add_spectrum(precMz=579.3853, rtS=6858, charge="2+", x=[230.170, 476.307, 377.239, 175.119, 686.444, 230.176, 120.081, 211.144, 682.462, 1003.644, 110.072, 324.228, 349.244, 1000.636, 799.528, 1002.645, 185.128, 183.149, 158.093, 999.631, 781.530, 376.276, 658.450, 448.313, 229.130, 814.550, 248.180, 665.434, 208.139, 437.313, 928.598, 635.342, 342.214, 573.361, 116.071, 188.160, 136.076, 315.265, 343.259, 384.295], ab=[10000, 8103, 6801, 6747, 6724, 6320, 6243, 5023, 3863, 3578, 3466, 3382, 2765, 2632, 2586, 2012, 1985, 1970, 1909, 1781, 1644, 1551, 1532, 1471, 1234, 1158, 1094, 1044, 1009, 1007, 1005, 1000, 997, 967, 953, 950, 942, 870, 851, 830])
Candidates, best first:
1) (tmt)-FVPLILAR, 99%
Modified residues: a TMT 6/10/11-plex tag on the N-terminus | Formula: C54[13C]4H97N12[15N]O11 | Cleavages seen: 6 of 7 | Source protein: E3 ubiquitin-protein ligase UBR4 (UBR4, Q5T4S7) | Protein's organism: Homo sapiens | Order not fixed by the main ion series: L6-A7
Matched peaks:
230.170,tag ion
476.307,b2
377.239,b1
175.119,y1
686.444,b4
120.081,immonium F
211.144,PL internal
682.462,y6
324.228,PLI internal
349.244,a1
799.528,b5
185.128,LA internal
183.149,PL-CO internal
158.093,y1-NH3
781.530,y7
658.450,a4
448.313,a2
229.130,y2-NH3
665.434,y6-NH3
437.313,PLIL internal
342.214,y3-NH3
573.361,b3

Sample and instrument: Sample: Homo sapiens. Recorded for this sample: run type: fraction series; material: cells; fraction: 8. The protein sample was treated with trypsin for digestion. Instrument = Q Exactive HF; fragmentation = HCD.